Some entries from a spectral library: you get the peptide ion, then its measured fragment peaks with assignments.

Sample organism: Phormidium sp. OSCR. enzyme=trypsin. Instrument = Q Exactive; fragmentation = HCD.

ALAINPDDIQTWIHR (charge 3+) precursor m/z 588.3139
<peaks>
129.102 64
136.076 220
143.117 37
147.112 43
157.133 1000 [a2]
158.092 34 [y1-NH3]
159.091 49 [imm W]
173.128 48
175.119 258 [y1]
183.112 39
183.149 32
185.128 614 [b2]
185.164 143
187.143 57
195.076 38
201.123 86 [int DI-CO]
207.113 41
211.144 59
212.103 32 [int NP]
213.087 61 [int PD]
213.159 45
215.139 49
228.134 67 [int IN]
229.118 50 [int DI]
243.133 32
245.076 32
256.165 263 [b3]
283.143 131
299.171 94 [int AIN]
311.139 55
312.178 182 [y2]
328.113 165 [int PDD]
370.208 36
413.203 50
425.263 95 [y3]
441.198 41 [int PDDI]
442.153 67 [int NPDD]
462.269 35
480.213 48
528.250 44
569.258 38 [int PDDIQ]
579.274 41
611.341 120 [y4]
613.340 34
631.818 49 [y10-H2O^2]
640.821 271 [y10^2]
687.363 48
689.336 44 [y11-NH3^2]
694.356 33
696.351 33
697.842 126 [y11^2]
712.387 205 [y5]
751.374 97
775.371 34
823.432 36
840.445 250 [y6]
864.454 75
941.456 33
953.535 74 [y7]
963.497 81
987.457 38
1068.557 123 [y8]
1183.582 67 [y9]
1280.638 221 [y10]
</peaks>
Confidence: high, 99%

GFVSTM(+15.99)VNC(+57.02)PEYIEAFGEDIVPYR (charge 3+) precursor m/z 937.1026
<peaks>
201.123 39
205.097 68 [b2]
227.102 62
233.164 31
240.097 38
243.133 40
246.155 40
249.159 48
253.190 47
298.212 183
302.097 49 [int GED]
304.164 50 [b3]
314.170 41 [int IEA]
339.165 37
359.239 47
390.164 40 [int PEY]
418.206 66 [y3-NH3]
435.234 782 [y3]
444.255 1000
449.164 64 [int FGED]
520.202 31
522.301 72
534.304 237 [y4]
557.339 346
632.293 67 [int PEYIE]
639.278 32 [b6]
647.386 122 [y5]
656.410 137
693.308 41
701.286 56
703.328 46 [int PEYIEA]
730.364 35
738.349 48 [b7]
762.418 145 [y6]
764.349 47
784.466 344
859.420 56
877.430 80
883.533 241
891.455 107 [y7]
930.460 32 [y8-H2O]
948.476 405 [y8]
976.489 44
990.508 97
996.618 172
1012.413 91 [b9]
1034.553 31
1089.578 73
1095.544 220 [y9]
1125.663 87
1132.576 31
1166.579 143 [y10]
1217.607 35
1226.706 108
1238.515 92 [b11]
1295.625 135 [y11]
1316.708 71
1341.737 123
1342.723 40
1401.576 58 [b12]
1408.712 55 [y12]
1410.744 31
1428.768 223
1575.833 171
</peaks>
Confidence: high, 99%

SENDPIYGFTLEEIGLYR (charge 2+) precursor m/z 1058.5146
<peaks>
147.075 24
162.307 28
175.119 161 [y1]
183.149 254 [int PI-CO]
187.108 27
189.087 119 [a2]
197.128 23
201.124 23
210.024 21
211.143 149 [int PI]
217.081 211 [b2]
226.118 53
228.134 28
230.076 69 [int ND]
235.143 21
245.112 123
258.108 22
309.153 25
326.171 56 [int DPI]
327.130 55 [int NDP]
331.124 55 [b3]
338.182 106 [y2]
374.205 100 [int PIY]
412.221 23
428.139 82 [b4-H2O]
429.126 53 [b4-NH3]
446.149 255 [b4]
508.167 27
508.286 321 [y4]
514.216 30
526.177 58 [b5-NH3]
543.202 52 [b5]
550.300 31
564.195 24
578.300 32 [int PIYGF]
621.371 134 [y5]
628.295 56 [a6]
638.278 22 [b6-H2O]
656.284 163 [b6]
729.341 26
750.413 147 [y6]
802.323 22 [b7-NH3]
819.352 159 [b7]
828.408 23
835.932 119 [y14^2]
836.444 89
860.392 23
879.456 185 [y7]
992.542 145 [y8]
1023.446 25 [b9]
1026.483 74
1046.526 149
1093.585 378 [y9]
1159.605 52
1220.590 24
1240.653 210 [y10]
1279.645 66
1297.674 1000 [y11]
1366.684 23
1460.739 769 [y12]
1573.803 89
1670.881 408 [y14]
1785.912 27 [y15]
1786.853 21
</peaks>
Confidence: high, 99%

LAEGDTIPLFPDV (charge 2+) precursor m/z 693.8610
<peaks>
96.906 24
102.055 20 [imm E]
120.080 211 [imm F]
129.102 24
136.075 58
148.060 19
157.133 56 [a2]
175.118 26
183.148 75 [int IP-CO]
185.091 122 [int PD-CO]
185.127 72 [b2]
187.143 24 [int TI-CO]
197.128 20 [int TI-H2O]
199.179 52
201.086 41 [int AE]
211.143 225 [int IP]
213.086 527 [int PD]
215.137 29 [int TI]
217.133 32
227.174 21
231.096 35
233.112 111 [y2]
245.110 114
274.100 21 [int GDT]
302.096 27 [int EGD]
310.210 20
312.153 51 [y3-H2O]
314.169 31 [b3]
330.164 1000 [y3]
358.211 190 [int PLF]
360.153 38 [int FPD]
367.123 25
369.174 26
373.134 73 [int AEGD]
381.249 21
385.133 40
443.302 19
471.296 41 [int IPLF]
477.233 164 [y4]
480.206 23
486.217 40 [b5]
498.216 34
516.228 22
524.232 20
542.331 42
551.241 21
559.272 26 [a6]
569.253 79 [b6-H2O]
570.289 28 [int PLFPD]
571.300 19
587.265 79 [b6]
637.316 25
671.384 32
672.363 34
682.336 55 [b7-H2O]
687.368 141 [y6]
700.347 58 [b7]
779.388 22 [b8-H2O]
797.409 28
843.421 33
871.496 21
926.456 64
944.464 22
1002.480 19
</peaks>
Confidence: high, 99%

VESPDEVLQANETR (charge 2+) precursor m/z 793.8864
<peaks>
129.103 79
136.076 166
141.102 132
169.097 268
171.113 152
175.086 238
199.107 165
201.123 155 [a2]
213.087 75
226.118 76
228.113 65
229.118 247 [b2]
256.108 161
268.165 117
276.166 108 [y2]
316.149 73 [b3]
339.203 86
342.129 140 [int PDE]
376.219 159
383.171 135
384.167 229
401.181 343
422.239 73
441.198 102 [int PDEV]
443.754 148
447.253 109
472.219 107
489.246 96
493.280 78
519.252 87 [y4]
528.229 77 [b5]
548.305 167
586.293 74
590.288 218 [y5]
600.277 135
614.291 90
619.342 317
635.834 71
636.317 180 [y11^2]
679.833 89 [y12^2]
680.335 131 [y12^2 M+1]
718.350 201 [y6]
719.407 90
789.449 170
831.432 411 [y7]
864.384 361
868.492 90
886.499 1000
892.379 799
930.499 157 [y8]
997.540 128
1014.568 87
1059.536 108 [y9]
1062.485 68
1072.467 67
1073.470 77
1085.593 65
1090.482 133
1091.484 161
1271.625 197 [y11]
1292.552 71
1358.658 106 [y12]
1364.596 87
1492.647 95
</peaks>
Confidence: high, 99%

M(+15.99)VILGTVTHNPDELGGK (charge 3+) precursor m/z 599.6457
<peaks>
84.045 142 [imm E-H2O]
84.081 196 [imm K-NH3]
86.097 1000 [imm L/I]
96.902 57
101.071 136
102.055 75 [imm E]
104.053 69 [imm M]
110.071 226 [imm H]
120.081 454
127.086 62
129.102 322 [y1-H2O]
130.086 77 [y1-NH3]
136.076 528
143.118 72 [int LG-CO]
147.112 127 [y1]
148.061 74
155.082 60
155.118 257
157.133 85
158.092 81
159.091 155
171.113 67 [int LG]
175.119 458
183.113 88 [b2-CH4SO]
185.128 81
187.144 74
197.128 65
199.181 96
201.123 115 [int TV]
204.134 95 [y2]
213.087 64 [int PD]
215.139 62
219.116 748 [a2]
219.148 128
243.091 83
247.110 226 [b2]
249.159 120
255.146 57
261.156 167 [y3]
265.117 71
268.166 62
271.085 116
283.143 64
293.112 162
296.197 91 [b3-CH4SO]
308.161 76
351.190 73
360.195 228 [b3]
374.239 81 [y4]
385.256 75
440.181 65
483.735 62 [y9^2]
564.309 76
582.289 75
710.352 76
715.360 258 [y7]
719.370 74 [y14^2]
788.401 69 [b15-H2O^2]
814.335 58
829.408 128 [y8]
885.407 69
951.460 83
1067.502 76 [y10]
1084.506 62
</peaks>
Confidence: high, 99%